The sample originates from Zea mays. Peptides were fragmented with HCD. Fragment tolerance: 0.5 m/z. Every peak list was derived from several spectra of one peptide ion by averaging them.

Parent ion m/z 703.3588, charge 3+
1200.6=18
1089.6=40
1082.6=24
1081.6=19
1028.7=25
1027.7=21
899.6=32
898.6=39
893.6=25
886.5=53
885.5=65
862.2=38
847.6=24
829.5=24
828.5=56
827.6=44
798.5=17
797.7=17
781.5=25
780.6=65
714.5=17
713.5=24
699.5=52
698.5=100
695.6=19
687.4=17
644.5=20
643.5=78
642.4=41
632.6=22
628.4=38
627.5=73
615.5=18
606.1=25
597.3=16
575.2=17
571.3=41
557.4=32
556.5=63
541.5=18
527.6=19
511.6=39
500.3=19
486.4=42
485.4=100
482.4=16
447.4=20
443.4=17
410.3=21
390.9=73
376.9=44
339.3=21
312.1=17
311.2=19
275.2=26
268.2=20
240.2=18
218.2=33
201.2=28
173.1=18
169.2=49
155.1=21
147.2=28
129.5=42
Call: KQDGAAAADGPVEAEAAAPAVAK (near certain, 99%)
Mods: none
Formula: C89H146N26O33
Intensity explained: 51%
Peak identities: y1 +K = 147.2, y2 +A = 218.2, y5 +PAV = 485.4, y6 +A = 556.5, y7 +A = 627.5, y8 +A = 698.5, y9 +E = 827.6, y10 +A = 898.6, y11 +E = 1027.7, b2^2+ +KQ = 129.5, b5 +DGA = 500.3, b6 +A = 571.3, b7 +A = 642.4, b8 +A = 713.5, b9 +D = 828.5, b10 +G = 885.5, b10^2+ = 443.4, b12 +PV = 1081.6, b12^2+ = 541.5, b13^2+ +E = 606.1, y2-NH3 = 201.2, b2-NH3 = 240.2, b14-H2O^2+ or y14-NH3^2+ = 632.6, y5 13C = 486.4, y7 13C = 628.4, y8 13C = 699.5, b9 13C = 829.5